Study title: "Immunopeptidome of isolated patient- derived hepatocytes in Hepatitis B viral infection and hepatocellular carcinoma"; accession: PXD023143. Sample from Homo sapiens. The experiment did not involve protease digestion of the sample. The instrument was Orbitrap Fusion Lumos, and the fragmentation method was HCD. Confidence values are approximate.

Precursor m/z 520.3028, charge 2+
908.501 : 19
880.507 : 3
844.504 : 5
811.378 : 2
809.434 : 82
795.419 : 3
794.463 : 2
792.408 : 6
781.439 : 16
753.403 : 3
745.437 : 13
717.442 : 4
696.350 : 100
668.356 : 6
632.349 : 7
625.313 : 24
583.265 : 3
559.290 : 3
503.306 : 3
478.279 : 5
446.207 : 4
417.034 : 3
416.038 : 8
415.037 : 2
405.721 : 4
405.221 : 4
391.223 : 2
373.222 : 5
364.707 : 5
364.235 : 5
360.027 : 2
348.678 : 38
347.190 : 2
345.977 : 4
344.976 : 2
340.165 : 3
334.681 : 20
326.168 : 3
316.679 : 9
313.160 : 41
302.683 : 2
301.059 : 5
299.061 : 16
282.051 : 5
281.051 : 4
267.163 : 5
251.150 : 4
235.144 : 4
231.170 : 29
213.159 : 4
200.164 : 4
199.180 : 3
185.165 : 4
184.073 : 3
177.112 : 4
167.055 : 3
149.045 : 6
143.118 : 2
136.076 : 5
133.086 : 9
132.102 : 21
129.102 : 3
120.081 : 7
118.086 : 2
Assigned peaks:
ion	m/z
y1	132.102
y2-H2O	213.159
y2	231.170
b2	251.150
b5(2+)	313.160
b6-NH3(2+)	340.165
b6(2+)	348.678
b3	364.235
b7(2+)	405.221
b7(2+) M+1	405.721
int. LNM[Oxidation]A	446.207
b4	478.279
b5	625.313
b6-CH4SO	632.349
a6	668.356
b6	696.350
b7-CH4SO	745.437
a7	781.439
b7-NH3	792.408
b7	809.434
b8-CH4SO	844.504
a8	880.507
b8	908.501
Interpretation: LHLNM[Oxidation]ALVL
Assignment confidence: very strong, 99%
Theoretical neutral mass: 1038.5896 Da | Error: +1.4 ppm | Share of listed intensity explained: 71% | Cleavages seen: 7 of 8 | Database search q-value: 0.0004 | Neutral mass: 1038.591 Da